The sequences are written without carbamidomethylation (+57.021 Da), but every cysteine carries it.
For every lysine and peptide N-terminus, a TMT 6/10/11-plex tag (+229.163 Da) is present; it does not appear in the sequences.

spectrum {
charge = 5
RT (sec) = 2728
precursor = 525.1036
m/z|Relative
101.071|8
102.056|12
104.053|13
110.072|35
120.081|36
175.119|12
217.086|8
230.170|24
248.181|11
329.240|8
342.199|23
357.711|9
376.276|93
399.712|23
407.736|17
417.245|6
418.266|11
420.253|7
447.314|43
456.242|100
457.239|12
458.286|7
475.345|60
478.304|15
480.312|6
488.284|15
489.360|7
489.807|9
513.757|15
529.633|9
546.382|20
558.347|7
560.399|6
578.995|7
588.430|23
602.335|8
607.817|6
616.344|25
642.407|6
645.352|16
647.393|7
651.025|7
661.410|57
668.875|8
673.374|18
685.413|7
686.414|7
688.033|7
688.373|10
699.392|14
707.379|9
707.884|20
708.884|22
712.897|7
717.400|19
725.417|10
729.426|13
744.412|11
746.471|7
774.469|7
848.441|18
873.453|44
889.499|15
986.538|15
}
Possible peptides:
- TGPVTLHTQTAIHFAEQLAK (confidence 99%)
Modifications: only the fixed ones
Elemental formula: C113[13C]8H195N29[15N]2O33
Calculated mass: 2620.4743 Da
Precursor error: +2.8 ppm
Backbone bonds with an ion: 10 of 19
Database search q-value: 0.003
Protein's organism: Rattus norvegicus
Precursor neutral mass: 2620.482 Da
Peak annotations:
y1: 376.276
y2: 447.314
imm(F): 120.081
imm(H): 110.072
cleaved tag: 230.170
b16+++: 645.352
y11++: 729.426
imm(E): 102.056
b12++: 725.417
b17+++ iso1: 688.373
b13+++: 529.633
b11++: 668.875
b15+++: 602.335
imm(Q): 101.071
b17+++: 688.033
b5: 685.413
y3: 560.399

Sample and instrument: The sample was sourced from Rattus norvegicus. Sample details: material: adenohypophysis; multiplexed conditions: negative control and GnRH (gonadorelin) treated. Protease: trypsin. The instrument was Q Exactive HF, and the fragmentation method was HCD.